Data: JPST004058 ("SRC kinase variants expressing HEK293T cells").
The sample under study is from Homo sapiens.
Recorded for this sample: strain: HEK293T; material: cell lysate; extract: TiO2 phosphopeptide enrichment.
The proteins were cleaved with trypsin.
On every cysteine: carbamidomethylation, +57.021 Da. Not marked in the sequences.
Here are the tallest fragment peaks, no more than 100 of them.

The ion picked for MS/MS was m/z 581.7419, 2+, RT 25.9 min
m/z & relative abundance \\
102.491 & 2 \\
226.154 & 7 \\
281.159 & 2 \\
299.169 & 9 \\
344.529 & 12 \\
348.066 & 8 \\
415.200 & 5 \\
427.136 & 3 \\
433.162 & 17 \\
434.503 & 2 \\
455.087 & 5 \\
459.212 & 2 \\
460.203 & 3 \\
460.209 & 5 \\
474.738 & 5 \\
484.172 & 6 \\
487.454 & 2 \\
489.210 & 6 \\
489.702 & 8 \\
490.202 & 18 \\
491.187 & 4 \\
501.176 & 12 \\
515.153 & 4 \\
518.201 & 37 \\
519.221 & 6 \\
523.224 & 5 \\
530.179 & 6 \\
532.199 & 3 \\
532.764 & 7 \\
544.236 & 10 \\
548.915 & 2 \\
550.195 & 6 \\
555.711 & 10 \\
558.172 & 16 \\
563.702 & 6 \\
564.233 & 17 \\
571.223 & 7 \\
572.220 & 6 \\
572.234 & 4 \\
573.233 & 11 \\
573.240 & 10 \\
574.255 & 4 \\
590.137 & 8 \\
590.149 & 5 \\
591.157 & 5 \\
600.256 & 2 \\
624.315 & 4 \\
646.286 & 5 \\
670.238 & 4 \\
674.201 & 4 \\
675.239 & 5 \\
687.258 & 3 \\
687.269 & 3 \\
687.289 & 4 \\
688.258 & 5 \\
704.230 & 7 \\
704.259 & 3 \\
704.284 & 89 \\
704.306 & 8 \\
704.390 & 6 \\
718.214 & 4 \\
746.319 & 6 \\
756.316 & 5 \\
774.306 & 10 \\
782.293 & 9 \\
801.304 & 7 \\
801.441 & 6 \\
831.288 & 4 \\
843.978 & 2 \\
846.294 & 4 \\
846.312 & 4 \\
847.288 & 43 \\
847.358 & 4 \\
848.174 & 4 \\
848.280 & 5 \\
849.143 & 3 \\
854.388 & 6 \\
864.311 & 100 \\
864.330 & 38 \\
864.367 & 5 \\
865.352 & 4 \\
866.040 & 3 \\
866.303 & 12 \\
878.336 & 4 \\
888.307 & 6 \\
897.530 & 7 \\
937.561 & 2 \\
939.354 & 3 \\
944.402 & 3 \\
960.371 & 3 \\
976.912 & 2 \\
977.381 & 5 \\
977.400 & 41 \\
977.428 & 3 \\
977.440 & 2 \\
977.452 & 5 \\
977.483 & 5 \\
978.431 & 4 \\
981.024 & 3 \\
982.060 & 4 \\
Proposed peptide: GQICWY[Phospho]QK
How sure: very likely
Formula: C49H72N13O16PS; Calculated mass: 1161.4678 Da; Bonds covered: 5 of 7; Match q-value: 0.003; Protein's organism: Homo sapiens
Fragment annotation: 281.16 b3-H2O | 299.17 b3 | 460.20 internal ICW | 489.21 y6^2 | 501.18 y3-NH3 | 518.20 y3 | 558.17 internal WY[Phospho]Q | 573.23 precursor-NH3^2 | 590.15 internal CWY[Phospho] | 687.26 y4-NH3 | 704.28 y4 | 847.29 y5-NH3 | 864.31 y5 | 888.31 b6 | 960.37 y6-NH3 | 977.40 y6